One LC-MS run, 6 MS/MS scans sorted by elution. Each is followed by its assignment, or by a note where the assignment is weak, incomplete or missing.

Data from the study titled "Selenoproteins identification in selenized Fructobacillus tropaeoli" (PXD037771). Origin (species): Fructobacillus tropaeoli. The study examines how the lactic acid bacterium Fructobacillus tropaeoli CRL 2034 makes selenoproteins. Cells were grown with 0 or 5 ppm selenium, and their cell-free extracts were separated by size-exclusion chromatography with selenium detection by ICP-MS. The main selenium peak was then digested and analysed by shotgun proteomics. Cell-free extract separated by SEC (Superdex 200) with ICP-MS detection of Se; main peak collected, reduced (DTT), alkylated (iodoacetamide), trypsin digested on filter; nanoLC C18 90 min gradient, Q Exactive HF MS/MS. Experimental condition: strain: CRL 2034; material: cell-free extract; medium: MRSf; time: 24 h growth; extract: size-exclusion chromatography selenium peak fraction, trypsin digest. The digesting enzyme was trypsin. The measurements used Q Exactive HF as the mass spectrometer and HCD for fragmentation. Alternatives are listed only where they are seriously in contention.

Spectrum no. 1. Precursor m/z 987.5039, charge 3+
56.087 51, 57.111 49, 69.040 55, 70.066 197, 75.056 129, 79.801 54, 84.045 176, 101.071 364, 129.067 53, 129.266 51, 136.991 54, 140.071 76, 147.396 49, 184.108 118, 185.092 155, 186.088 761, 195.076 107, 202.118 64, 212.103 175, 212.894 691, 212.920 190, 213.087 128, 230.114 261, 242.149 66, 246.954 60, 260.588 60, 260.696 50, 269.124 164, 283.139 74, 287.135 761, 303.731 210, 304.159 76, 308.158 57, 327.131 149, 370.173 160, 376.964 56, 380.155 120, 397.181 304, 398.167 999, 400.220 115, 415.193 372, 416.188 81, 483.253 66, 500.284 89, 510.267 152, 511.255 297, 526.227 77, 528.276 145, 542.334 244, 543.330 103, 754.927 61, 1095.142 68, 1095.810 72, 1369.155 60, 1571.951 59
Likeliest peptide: QTGQLPNDAQQGQTAGN[Deamidated]GRPQAAKPGQIK (prob. 0.30); else QTGQLPN[Deamidated]DAQQGQTAGNGRPQAAKPGQIK (prob. 0.10); else none of these (prob. 0.60)
What each peak is, taking the likeliest candidate:
- y5, 542.334
- b2, 230.114
- b3, 287.135
- b4, 415.193
- b5, 528.276
- b2-H2O, 212.103
- b2-NH3, 213.087
- b3-H2O, 269.124
- b4-H2O, 397.181
- b4-NH3, 398.167
- b5-H2O, 510.267
- b5-NH3, 511.255
- a1, 101.071
- a2, 202.118
- a5, 500.284
- AG internal, 129.067
- GQ internal, 186.088
- QL internal, 242.149
- PGQ internal, 283.139
- PND internal, 327.131
- TGQL internal, 400.220
- PNDAQ internal, 526.227
- P immonium, 70.066
- Q-NH3 immonium, 84.045

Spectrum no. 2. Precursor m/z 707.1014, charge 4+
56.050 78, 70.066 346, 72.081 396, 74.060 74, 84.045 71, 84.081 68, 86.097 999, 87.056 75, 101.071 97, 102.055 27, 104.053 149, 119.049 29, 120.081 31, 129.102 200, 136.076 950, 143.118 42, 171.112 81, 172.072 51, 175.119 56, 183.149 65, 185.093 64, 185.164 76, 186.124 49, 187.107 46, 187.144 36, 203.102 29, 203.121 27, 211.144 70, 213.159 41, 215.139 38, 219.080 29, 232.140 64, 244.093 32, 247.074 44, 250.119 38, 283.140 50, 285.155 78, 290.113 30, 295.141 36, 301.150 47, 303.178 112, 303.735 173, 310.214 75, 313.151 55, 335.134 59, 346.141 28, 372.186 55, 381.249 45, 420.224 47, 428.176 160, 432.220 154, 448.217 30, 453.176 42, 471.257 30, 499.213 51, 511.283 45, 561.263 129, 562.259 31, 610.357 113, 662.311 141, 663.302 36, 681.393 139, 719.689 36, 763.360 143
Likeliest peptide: DGKPIVAPSQDMVIGNYYLTTEEAGR picked at isotope +1 (prob. 0.85); else none of these (prob. 0.15)
Calculated mass: 2823.3749 Da
Matched intensity: 85%
What each peak is:
- y1, 175.119
- y2, 232.140
- y3, 303.178
- y4, 432.220
- y5, 561.263
- y6, 662.311
- y7, 763.360
- b3, 301.150
- b5, 511.283
- b6, 610.357
- b7, 681.393
- b3-H2O, 283.140
- VA-CO internal, 143.118
- VA internal, 171.112
- GN internal, 172.072
- PI-CO internal, 183.149
- PS internal, 185.093
- IV-CO internal, 185.164
- GK internal, 186.124
- LT-CO internal, 187.144
- TT internal, 203.102
- PI internal, 211.144
- IV internal, 213.159
- LT internal, 215.139
- DM-CO internal, 219.080
- QD internal, 244.093
- DM internal, 247.074
- IGN internal, 285.155
- PSQ-H2O internal, 295.141
- PIV internal, 310.214
- PSQ internal, 313.151
- GNY internal, 335.134
- DMV internal, 346.141
- PIVA internal, 381.249
- PSQD internal, 428.176
- IGNY internal, 448.217
- P immonium, 70.066
- V immonium, 72.081
- T immonium, 74.060
- E-H2O immonium, 84.045
- K-NH3 immonium, 84.081
- L/I immonium, 86.097
- N immonium, 87.056
- Q immonium, 101.071
- E immonium, 102.055
- M immonium, 104.053
- Y immonium, 136.076

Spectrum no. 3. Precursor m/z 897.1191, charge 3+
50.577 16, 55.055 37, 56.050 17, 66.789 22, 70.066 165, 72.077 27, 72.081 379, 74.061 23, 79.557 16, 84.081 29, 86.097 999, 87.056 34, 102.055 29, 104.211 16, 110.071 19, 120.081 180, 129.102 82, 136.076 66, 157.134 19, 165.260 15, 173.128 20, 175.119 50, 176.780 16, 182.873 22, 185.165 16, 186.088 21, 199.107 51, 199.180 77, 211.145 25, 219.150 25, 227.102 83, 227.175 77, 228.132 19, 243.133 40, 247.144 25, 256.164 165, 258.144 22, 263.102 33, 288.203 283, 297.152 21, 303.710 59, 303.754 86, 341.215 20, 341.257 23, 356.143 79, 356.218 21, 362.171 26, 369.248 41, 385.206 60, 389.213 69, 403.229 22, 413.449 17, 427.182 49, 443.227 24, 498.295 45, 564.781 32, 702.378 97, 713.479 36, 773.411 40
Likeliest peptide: ANKEESTVDFVLLNPEEAPTTDIR picked at isotope +1 (prob. 0.65); else none of these (prob. 0.35)
What each peak is:
- y1, 175.119
- y2, 288.203
- y3, 403.229
- y6, 702.378
- y7, 773.411
- y10^2, 564.781
- b2, 186.088
- b4, 443.227
- b3-NH3, 297.152
- PT internal, 199.107
- LL-CO internal, 199.180
- FV-CO internal, 219.150
- PE internal, 227.102
- LL internal, 227.175
- FV internal, 247.144
- KE internal, 258.144
- DF internal, 263.102
- PEE internal, 356.143
- VDF internal, 362.171
- PEEA internal, 427.182
- P immonium, 70.066
- V immonium, 72.081
- T immonium, 74.061
- K-NH3 immonium, 84.081
- L/I immonium, 86.097
- N immonium, 87.056
- E immonium, 102.055
- F immonium, 120.081

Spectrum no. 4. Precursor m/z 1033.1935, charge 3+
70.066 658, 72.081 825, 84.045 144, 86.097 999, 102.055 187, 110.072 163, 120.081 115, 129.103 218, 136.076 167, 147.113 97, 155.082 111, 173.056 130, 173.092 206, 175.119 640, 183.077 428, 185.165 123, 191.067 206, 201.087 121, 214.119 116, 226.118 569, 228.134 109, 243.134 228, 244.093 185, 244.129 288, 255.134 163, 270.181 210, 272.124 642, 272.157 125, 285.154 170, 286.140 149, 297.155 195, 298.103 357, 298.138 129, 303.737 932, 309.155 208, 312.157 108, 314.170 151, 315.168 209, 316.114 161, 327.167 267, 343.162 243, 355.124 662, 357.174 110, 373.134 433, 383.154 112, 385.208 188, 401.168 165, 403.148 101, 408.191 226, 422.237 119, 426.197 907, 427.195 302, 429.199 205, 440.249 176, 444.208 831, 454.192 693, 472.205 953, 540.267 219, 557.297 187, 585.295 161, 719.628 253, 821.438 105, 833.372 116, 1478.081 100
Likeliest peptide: EADGVLPQTLGLSASELHEVNDGTLLFDR picked at isotope +1 (prob. 0.85); else none of these (prob. 0.15)
Calculated mass: 3095.5411 Da
Matched intensity: 65%
What each peak is:
- y1, 175.119
- y7, 821.438
- b2, 201.087
- b3, 316.114
- b4, 373.134
- b5, 472.205
- b6, 585.295
- b2-H2O, 183.077
- b3-H2O, 298.103
- b4-H2O, 355.124
- b5-H2O, 454.192
- a1, 102.055
- a2, 173.092
- a5, 444.208
- a6, 557.297
- DG internal, 173.056
- VN internal, 214.119
- PQ internal, 226.118
- EL internal, 243.134
- ADG internal, 244.093
- GVL internal, 270.181
- DGV internal, 272.124
- PQT-H2O internal, 309.155
- PQT internal, 327.167
- EVN internal, 343.162
- DGVL internal, 385.208
- LPQT internal, 440.249
- P immonium, 70.066
- V immonium, 72.081
- E-H2O immonium, 84.045
- L/I immonium, 86.097
- H immonium, 110.072
- F immonium, 120.081

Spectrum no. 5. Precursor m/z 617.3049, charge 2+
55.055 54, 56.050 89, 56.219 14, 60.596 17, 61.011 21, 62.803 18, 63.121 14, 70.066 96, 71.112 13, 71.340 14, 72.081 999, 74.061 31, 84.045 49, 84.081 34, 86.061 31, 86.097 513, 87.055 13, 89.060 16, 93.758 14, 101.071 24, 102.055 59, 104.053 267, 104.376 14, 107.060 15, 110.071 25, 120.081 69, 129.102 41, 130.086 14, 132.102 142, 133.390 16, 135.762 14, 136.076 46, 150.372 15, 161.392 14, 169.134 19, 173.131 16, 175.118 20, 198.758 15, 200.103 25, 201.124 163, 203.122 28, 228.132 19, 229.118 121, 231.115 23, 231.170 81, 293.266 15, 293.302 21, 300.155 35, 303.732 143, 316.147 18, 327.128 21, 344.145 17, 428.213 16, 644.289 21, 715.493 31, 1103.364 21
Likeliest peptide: DLAQDTVEMVL (prob. 0.70); else none of these (prob. 0.30)
What each peak is:
- y1, 132.102
- y2, 231.170
- b2, 229.118
- b3, 300.155
- b4, 428.213
- b6, 644.289
- a2, 201.124
- AQ internal, 200.103
- MV-CO internal, 203.122
- MV internal, 231.115
- V immonium, 72.081
- T immonium, 74.061
- E-H2O immonium, 84.045
- L/I immonium, 86.097
- Q immonium, 101.071
- E immonium, 102.055
- M immonium, 104.053

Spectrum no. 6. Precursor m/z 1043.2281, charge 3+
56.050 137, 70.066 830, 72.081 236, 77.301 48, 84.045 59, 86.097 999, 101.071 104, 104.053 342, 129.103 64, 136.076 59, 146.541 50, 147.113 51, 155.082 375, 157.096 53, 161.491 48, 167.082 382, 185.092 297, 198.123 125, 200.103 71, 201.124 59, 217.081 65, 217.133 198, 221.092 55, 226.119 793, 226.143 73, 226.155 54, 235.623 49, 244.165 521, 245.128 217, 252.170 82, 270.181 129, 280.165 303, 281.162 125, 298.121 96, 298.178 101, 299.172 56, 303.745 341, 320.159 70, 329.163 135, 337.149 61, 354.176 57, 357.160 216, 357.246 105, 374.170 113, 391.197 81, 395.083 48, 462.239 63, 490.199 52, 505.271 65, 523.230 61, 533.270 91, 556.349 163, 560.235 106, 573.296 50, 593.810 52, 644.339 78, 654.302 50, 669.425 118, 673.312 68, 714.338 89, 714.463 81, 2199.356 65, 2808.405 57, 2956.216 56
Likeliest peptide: YGVAAASLTVAQPGAMPSIPFEDAILAQLPK picked at isotope +1 (prob. 0.90)
Calculated mass: 3125.6471 Da
Matched intensity: 59%
What each peak is:
- y1, 147.113
- y2, 244.165
- y3, 357.246
- y5, 556.349
- y6, 669.425
- b2, 221.092
- b3, 320.159
- b4, 391.197
- b5, 462.239
- b6, 533.270
- y1-H2O, 129.103
- y2-H2O, 226.155
- PGA internal, 226.119
- PSI-H2O internal, 280.165
- PSI internal, 298.178
- VAQ internal, 299.172
- AQPG internal, 354.176
- PGAM internal, 357.160
- PFE internal, 374.170
- PFEDA internal, 560.235
- P immonium, 70.066
- V immonium, 72.081
- E-H2O immonium, 84.045
- L/I immonium, 86.097
- Q immonium, 101.071
- M immonium, 104.053
- Y immonium, 136.076